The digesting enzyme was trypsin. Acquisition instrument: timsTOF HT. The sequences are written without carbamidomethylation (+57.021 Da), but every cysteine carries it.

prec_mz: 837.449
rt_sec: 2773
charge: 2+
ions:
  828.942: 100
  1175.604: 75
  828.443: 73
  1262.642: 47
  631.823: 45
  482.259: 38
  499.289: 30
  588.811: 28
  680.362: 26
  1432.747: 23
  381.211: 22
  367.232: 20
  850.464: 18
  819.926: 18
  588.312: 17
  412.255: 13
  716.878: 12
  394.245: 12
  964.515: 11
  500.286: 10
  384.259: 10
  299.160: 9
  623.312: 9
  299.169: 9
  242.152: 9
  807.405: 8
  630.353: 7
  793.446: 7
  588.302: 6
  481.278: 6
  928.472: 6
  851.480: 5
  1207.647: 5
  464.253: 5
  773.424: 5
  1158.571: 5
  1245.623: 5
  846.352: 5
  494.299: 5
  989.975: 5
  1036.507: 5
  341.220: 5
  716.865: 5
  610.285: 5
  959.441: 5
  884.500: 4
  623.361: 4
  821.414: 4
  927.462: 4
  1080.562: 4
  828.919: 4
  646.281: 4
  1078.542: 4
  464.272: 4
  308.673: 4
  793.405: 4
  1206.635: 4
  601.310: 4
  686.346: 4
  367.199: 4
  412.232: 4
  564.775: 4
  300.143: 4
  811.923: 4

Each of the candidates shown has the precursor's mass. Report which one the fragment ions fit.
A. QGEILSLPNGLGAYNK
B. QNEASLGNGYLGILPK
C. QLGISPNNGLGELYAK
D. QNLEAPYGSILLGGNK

C, which is QLGISPNNGLGELYAK. Matches (b and y ions) = 1 for A, 1 for B, 18 for C and 1 for D.

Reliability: almost certain
Assigned peaks: 242.152 b2 | 299.169 b3 | 381.211 y3 | 384.259 a4 | 394.245 b4-H2O | 412.255 b4 | 481.278 b5-H2O | 482.259 b5-NH3 | 494.299 y4 | 499.289 b5 | 588.302 y11++ | 623.312 y12-NH3++ | 631.823 y12++ | 680.362 y6 | 716.878 y14++ | 773.424 y15++ | 793.446 y7 | 807.405 b8-NH3 | 828.443 parent-H2O++ | 828.942 parent-NH3++ | 850.464 y8 | 964.515 y9 | 1078.542 y10 | 1158.571 y11-NH3 | 1175.604 y11 | 1245.623 y12-NH3 | 1262.642 y12 | 1432.747 y14